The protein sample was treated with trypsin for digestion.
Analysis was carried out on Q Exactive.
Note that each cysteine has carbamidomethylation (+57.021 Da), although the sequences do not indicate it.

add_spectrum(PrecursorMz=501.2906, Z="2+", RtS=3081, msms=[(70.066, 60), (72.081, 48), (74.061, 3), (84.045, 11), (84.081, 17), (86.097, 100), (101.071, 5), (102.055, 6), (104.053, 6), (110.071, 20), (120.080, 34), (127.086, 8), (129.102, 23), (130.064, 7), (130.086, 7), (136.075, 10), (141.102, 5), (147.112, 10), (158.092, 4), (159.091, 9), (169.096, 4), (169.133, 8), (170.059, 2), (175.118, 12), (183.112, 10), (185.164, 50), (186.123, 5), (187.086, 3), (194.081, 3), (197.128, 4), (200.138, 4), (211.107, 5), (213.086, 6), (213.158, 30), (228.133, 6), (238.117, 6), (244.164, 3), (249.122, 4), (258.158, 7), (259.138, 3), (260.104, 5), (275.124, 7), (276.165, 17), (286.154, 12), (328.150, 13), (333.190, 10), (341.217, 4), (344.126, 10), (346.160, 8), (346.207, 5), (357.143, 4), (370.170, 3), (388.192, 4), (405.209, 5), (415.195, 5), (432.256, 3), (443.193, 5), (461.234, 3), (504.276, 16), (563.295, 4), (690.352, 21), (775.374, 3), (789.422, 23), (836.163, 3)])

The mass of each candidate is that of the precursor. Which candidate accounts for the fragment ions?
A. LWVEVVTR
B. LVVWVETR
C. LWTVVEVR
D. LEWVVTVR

B

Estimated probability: 0.99
Assigned peaks: Imm-L/I at 86.097, a2 at 185.164, Imm-V at 72.081, b2 at 213.158, y6 at 789.422, y5 at 690.352, y2 at 276.165, y4 at 504.276, int VW at 286.154, y1 at 175.118, Imm-E-18 at 84.045, Imm-W at 159.091, int VW-28 at 258.158, Imm-E at 102.055, y3 at 405.209, int WVE at 415.195, y1-17 at 158.092, Imm-T at 74.061, y2-17 at 259.138